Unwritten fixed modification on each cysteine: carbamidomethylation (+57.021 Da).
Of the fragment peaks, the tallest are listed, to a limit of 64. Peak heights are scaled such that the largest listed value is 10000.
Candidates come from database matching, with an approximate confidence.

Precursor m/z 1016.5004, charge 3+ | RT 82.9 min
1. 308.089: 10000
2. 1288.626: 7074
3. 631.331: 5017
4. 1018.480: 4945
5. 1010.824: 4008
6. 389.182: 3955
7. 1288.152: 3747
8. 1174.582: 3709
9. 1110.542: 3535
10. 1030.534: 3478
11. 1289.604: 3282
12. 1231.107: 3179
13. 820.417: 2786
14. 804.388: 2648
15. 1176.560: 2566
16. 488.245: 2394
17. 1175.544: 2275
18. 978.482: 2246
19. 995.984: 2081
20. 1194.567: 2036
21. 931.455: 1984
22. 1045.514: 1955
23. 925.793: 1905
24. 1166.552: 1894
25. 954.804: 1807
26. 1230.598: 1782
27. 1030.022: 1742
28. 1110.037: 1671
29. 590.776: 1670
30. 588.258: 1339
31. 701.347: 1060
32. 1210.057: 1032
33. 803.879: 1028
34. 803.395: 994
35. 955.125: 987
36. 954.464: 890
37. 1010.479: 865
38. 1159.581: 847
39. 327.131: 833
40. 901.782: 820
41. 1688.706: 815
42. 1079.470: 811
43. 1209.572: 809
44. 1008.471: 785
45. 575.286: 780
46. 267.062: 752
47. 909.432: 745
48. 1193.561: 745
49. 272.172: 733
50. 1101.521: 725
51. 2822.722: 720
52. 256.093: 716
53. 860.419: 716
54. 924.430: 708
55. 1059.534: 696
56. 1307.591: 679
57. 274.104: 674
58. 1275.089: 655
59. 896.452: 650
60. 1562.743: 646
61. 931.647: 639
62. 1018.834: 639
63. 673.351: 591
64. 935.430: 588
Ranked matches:
1. DASAKDLQEVEAALPITDRDYDHVYGR (good, 90%)
Calculated mass: 3046.4632 Da
Precursor mass error: +5.3 ppm
Intensity explained: 33%
Precursor neutral mass: 3046.479 Da
Residues the ladder does not order: D1-A2, A4-D6, P15-D18, R19-D20, Y21-D22, H23-R27
Explained peaks: 256.09 b3-H2O | 274.10 b3 | 327.13 b4-H2O | 588.26 b6 | 590.78 y9++ | 631.33 y5 | 673.35 a7 | 701.35 b7 | 803.88 y13++ | 860.42 y14++ | 909.43 y7 | 931.46 y16++ | 954.46 y25+++ | 954.80 y25+++ M+1 | 995.98 y17++ | 1010.48 precursor-H2O+++ | 1010.82 precursor-NH3+++ | 1045.51 y18++ | 1101.52 y19-NH3++ | 1110.04 y19++ | 1110.54 y19++ M+1 | 1230.60 y21++ | 1231.11 y21++ M+1

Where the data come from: Sample details: organism: Ixodes scapularis; material: saliva. Proteins were subjected to digestion with trypsin. The instrument in this experiment was Q Exactive.